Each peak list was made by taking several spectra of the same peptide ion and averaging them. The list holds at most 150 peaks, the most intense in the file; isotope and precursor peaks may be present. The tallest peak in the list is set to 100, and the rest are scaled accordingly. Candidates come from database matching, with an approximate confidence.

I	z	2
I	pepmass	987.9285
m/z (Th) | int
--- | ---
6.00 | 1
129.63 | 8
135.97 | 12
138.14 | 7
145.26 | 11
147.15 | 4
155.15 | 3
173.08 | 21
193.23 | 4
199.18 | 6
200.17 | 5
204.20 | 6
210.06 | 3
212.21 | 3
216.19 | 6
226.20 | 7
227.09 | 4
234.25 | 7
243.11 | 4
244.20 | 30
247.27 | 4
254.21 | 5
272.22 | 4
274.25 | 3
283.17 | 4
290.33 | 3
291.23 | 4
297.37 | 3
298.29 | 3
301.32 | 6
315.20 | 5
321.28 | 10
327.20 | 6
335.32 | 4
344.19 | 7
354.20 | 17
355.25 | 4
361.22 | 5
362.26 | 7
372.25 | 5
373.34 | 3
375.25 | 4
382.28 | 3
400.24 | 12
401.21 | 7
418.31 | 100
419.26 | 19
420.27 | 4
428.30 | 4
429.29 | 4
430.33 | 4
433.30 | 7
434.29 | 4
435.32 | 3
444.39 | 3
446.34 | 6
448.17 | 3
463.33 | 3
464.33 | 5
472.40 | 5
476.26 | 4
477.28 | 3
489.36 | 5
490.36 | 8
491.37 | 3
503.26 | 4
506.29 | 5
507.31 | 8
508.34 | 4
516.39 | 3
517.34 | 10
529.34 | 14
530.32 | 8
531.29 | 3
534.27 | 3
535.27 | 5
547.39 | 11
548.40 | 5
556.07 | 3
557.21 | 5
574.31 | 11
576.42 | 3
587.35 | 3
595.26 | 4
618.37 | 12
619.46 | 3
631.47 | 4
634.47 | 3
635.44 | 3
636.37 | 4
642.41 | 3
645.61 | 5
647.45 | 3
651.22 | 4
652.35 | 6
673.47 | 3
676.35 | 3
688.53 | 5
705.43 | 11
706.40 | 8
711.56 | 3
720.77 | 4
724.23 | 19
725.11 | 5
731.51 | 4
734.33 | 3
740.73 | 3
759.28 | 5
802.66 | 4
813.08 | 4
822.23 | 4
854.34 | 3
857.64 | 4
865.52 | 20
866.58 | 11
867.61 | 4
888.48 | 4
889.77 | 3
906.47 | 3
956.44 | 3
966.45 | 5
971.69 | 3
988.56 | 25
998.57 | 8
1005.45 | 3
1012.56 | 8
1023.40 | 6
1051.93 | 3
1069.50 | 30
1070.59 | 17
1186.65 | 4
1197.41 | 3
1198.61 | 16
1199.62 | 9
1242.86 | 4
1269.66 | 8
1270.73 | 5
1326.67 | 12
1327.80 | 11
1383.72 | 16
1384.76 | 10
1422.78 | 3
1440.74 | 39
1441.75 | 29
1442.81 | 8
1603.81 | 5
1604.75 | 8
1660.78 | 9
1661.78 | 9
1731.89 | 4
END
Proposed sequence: TAAAGYGGGAEGFC[+57.0215]SAEPSSK
How sure: very strong
Molecular formula: C82H123N23O32S
Calculated monoisotopic mass: 1973.8425 Da
Backbone bonds with an ion: 19 of 20
Identified fragments:
| m/z | ion |
|---|---|
| 147.15 | y1 |
| 234.25 | y2 |
| 321.28 | y3 |
| 418.31 | y4 |
| 547.39 | y5 |
| 618.37 | y6 |
| 705.43 | y7 |
| 865.52 | y8 |
| 1012.56 | y9 |
| 1069.50 | y10 |
| 1198.61 | y11 |
| 1269.66 | y12 |
| 1326.67 | y13 |
| 1383.72 | y14 |
| 1440.74 | y15 |
| 1603.81 | y16 |
| 1660.78 | y17 |
| 1731.89 | y18 |
| 173.08 | b2 |
| 244.20 | b3 |
| 315.20 | b4 |
| 372.25 | b5 |
| 706.40 | b9 |
| 906.47 | b11 |
| 400.24 | y4-18 |
| 529.34 | y5-18 |
| 1422.78 | y15-18 |
| 155.15 | b2-18 |
| 226.20 | b3-18 |
| 354.20 | b5-18 |
| 517.34 | b6-18 |
| 574.31 | b7-18 |
| 888.48 | b11-18 |
| 145.26 | a2 |
| 344.19 | a5 |
| 507.31 | a6 |
| 135.97 | imm(Y) |
| 419.26 | y4 M+1 |
| 548.40 | y5 M+1 |
| 619.46 | y6 M+1 |
| 1070.59 | y10 M+1 |
| 1199.62 | y11 M+1 |
| 1327.80 | y13 M+1 |
| 1384.76 | y14 M+1 |
| 1441.75 | y15 M+1 |
| 1661.78 | y17 M+1 |

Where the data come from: The sample analysed here came from Zea mays. Fragmentation technique: HCD. MS2 resolution: low (0.5 m/z tolerance).